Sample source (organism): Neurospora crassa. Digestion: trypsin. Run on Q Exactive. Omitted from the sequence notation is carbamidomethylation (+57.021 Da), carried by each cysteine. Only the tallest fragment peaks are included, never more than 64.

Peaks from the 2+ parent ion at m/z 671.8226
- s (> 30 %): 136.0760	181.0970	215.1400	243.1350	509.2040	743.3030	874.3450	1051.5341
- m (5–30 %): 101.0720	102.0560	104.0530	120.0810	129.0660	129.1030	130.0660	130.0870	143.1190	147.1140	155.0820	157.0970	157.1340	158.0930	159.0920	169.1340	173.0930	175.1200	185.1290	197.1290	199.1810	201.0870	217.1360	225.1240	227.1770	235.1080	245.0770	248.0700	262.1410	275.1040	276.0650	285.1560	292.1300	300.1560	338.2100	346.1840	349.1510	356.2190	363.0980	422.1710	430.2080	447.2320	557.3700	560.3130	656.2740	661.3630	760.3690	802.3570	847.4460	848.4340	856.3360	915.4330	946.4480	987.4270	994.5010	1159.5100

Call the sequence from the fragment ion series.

The neutral mass calculated from the precursor m/z 671.8226 and charge 2+ is 1341.631 Da.

y series, reading in from the C-terminus, initial value water plus a proton (19.018):
y1 147.1140: +128.0962 = K
y2 262.1410: +115.0270 = D
y3 422.1710: +160.0300 = C(+57.02)
y4 509.2040: +87.0330 = S
y5 656.2740: +147.0700 = F
y6 743.3030: +87.0290 = S
y7 874.3450: +131.0420 = M
y8 987.4270: +113.0820 = L/I
Subtract the last y ion from the whole peptide (MH+): 355.21 = a gap that this step does not resolve

The b ions, taken from the N-terminus, build up from a proton (1.007):
b2 243.1350: +242.1277 = possibly E + L/I, or K + N (order not shown)
b3 356.2190: +113.0840 = L/I

Reading, N- to C-terminus: [gap 242.1277]LLMSFSCDK (unresolved stretches are given as masses). Each L may be isoleucine.

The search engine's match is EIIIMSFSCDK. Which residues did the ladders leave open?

Gap 242.1277 -> EI (242.127)
The whole peptide comes to 1341.631 Da, against 1341.631 measured.

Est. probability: 99%
What each peak is: a(2) = 215.1400, b(2) = 243.1350, y(7) = 874.3450, y(4) = 509.2040, y(6) = 743.3030, y(1)-H2O = 129.1030, internal II-CO = 199.1810, y(3) = 422.1710, Imm-F = 120.0810, y(5) = 656.2740, b(3) = 356.2190, y(8) = 987.4270, b(3)-H2O = 338.2100, y(2) = 262.1410, b(2)-H2O = 225.1240, internal SF = 235.1080, internal II = 227.1770, internal SCD = 363.0980, y(1) = 147.1140, a(1) = 102.0560, Imm-M = 104.0530, y(1)-NH3 = 130.0870, internal SC = 248.0700, internal CD = 276.0650, y(7)-H2O = 856.3360